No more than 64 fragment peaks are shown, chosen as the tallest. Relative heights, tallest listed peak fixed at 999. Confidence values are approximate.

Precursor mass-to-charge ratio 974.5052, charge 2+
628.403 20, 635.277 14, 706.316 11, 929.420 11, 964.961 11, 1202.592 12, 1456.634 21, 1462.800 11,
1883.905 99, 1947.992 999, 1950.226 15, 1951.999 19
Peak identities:
628.40  y6
Proposed sequence: [-17.0265]-QSYKGSPM[+15.9949]EISLPIALSK [weak, 60%]
Neutral mass: 1946.996 Da

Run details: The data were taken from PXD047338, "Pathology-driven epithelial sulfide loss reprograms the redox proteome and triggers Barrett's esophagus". Species of origin: Homo sapiens. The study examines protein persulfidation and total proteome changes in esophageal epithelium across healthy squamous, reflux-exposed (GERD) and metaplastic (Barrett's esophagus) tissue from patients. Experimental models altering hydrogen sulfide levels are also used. Proteins were digested with trypsin. Note that the instrument was timsTOF Pro 2.